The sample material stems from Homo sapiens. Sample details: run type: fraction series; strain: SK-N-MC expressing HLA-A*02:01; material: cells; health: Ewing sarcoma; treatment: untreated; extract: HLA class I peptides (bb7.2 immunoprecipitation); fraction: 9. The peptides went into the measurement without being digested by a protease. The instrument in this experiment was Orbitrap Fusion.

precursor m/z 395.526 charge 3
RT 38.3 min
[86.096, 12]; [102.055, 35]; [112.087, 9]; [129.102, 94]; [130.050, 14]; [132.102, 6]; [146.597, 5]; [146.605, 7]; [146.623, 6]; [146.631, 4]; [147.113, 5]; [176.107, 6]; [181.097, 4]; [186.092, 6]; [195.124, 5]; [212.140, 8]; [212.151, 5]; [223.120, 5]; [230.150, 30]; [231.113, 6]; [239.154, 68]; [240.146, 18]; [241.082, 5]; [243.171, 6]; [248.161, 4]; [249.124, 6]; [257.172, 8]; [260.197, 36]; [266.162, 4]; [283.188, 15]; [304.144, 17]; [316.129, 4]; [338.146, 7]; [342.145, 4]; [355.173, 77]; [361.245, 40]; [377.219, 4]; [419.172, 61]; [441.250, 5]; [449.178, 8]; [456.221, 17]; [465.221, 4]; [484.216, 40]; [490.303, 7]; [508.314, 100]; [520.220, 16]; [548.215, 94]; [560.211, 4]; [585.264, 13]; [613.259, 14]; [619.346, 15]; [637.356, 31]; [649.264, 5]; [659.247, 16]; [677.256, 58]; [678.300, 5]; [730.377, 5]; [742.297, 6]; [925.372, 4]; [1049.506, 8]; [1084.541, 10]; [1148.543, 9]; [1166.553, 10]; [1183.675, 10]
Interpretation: RM(ox)DEEFTKI
Confidence: high
Elemental formula: C50H81N13O18S | Intensity explained: 66% | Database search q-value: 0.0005 | Observed mass: 1183.556 Da | Order not fixed by the main ion series: R1-M2
Peak labels: 86.10: imm(L/I), 102.06: imm(E), 112.09: imm(R-NH3), 132.10: y1, 212.14: int TK-H2O, 230.15: int TK, 231.11: int FT-H2O, 240.15: b2-CH4SO, 243.17: y2-NH3, 249.12: int FT, 260.20: y2, 304.14: b2, 355.17: b3-CH4SO, 361.25: y3, 377.22: int FTK, 419.17: b3, 484.22: b4-CH4SO, 490.30: y4-H2O, 508.31: y4, 520.22: a4, 548.22: b4, 613.26: b5-CH4SO, 619.35: y5-H2O, 637.36: y5, 649.26: a5, 659.25: b5-H2O, 677.26: b5, 925.37: b7